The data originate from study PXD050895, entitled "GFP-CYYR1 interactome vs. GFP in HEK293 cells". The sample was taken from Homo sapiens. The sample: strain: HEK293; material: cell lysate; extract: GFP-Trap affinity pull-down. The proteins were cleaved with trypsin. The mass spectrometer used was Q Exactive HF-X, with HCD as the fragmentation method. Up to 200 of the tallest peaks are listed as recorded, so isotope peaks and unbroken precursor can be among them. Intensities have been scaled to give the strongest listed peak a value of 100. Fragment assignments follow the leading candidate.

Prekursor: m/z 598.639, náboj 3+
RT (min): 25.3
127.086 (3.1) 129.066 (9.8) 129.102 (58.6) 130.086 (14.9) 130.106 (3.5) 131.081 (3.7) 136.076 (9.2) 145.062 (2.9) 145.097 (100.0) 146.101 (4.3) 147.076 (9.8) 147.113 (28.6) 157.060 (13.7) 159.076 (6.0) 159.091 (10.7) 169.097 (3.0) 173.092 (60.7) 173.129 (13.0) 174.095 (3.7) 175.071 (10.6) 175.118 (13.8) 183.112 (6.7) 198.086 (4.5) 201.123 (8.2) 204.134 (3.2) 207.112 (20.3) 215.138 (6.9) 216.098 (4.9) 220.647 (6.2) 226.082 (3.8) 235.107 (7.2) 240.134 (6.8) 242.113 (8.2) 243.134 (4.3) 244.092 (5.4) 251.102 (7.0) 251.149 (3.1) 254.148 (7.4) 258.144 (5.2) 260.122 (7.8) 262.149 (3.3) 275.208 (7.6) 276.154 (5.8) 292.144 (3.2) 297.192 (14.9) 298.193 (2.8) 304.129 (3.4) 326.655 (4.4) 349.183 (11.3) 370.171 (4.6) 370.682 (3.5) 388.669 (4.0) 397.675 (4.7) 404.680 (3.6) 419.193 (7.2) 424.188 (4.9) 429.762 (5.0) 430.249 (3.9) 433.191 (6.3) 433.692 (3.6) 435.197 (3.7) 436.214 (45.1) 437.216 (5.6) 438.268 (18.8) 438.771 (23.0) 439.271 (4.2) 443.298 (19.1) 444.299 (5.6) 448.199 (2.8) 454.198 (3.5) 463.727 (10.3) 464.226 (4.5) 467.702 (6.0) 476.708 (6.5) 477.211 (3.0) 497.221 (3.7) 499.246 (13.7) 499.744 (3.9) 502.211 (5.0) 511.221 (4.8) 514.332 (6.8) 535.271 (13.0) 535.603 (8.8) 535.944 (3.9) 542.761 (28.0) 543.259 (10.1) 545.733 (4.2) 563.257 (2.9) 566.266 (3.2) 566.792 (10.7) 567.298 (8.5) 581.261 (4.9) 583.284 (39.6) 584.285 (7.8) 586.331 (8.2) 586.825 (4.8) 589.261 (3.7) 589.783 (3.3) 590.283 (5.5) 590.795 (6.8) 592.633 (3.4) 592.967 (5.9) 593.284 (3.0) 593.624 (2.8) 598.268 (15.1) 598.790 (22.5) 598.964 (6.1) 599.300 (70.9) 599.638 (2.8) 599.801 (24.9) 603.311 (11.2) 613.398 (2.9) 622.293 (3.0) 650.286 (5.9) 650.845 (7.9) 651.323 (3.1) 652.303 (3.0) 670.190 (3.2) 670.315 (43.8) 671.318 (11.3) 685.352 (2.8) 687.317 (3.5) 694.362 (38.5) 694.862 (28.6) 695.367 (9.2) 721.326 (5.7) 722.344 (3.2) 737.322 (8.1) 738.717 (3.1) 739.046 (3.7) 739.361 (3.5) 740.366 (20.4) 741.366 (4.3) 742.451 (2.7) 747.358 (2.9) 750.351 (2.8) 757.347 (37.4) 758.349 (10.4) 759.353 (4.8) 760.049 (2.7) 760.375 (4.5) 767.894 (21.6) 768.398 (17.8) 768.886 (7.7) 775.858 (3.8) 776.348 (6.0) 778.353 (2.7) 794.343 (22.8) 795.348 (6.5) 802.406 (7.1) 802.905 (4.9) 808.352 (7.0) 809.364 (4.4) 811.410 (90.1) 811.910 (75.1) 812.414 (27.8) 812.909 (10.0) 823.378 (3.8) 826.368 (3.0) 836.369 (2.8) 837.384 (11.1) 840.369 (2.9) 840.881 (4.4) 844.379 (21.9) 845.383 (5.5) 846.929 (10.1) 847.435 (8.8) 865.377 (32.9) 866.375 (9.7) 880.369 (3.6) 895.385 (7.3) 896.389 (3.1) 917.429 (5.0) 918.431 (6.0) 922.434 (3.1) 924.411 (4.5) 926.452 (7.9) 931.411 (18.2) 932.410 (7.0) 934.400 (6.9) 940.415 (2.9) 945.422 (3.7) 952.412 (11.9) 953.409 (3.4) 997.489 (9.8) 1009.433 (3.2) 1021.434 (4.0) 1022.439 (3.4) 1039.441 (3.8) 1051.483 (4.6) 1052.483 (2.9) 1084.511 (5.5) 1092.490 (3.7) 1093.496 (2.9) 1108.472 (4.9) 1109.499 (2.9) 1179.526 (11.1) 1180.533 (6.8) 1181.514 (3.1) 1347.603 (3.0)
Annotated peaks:
129.10: y1-18
130.09: y1-17
130.11: y1-18+i
145.10: a2
146.10: a2+i
147.11: y1
173.09: b2
174.10: b2+i
240.13: internal APA
242.11: b3-18
260.12: b3
275.21: y2
297.19: internal PAK
298.19: internal PAK+i
443.30: y4
444.30: y4+i
514.33: y5
586.33: y11^2
592.63: parent-18^3
592.97: parent-17^3
613.40: y6
650.85: y12^2
685.35: y13-18^2
694.36: y13^2
694.86: y13^2+i
695.37: y13^2+2i
742.45: y7
767.89: y14^2
768.40: y14^2+i
802.41: y15-18^2
802.91: y15-18^2+i
811.41: y15^2
811.91: y15^2+i
812.41: y15^2+2i
812.91: y15^2+3i
846.93: y16^2
847.44: y16^2+i
1181.51: b11
Possible identities:
* TASFSESRADEVAPAKK | 0.99
Elemental formula: C76H124N22O28; Monoisotopic mass: 1792.8955 Da; Share of listed intensity explained: 36%; Bond coverage: 12 of 16; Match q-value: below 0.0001; Observed mass: 1792.895 Da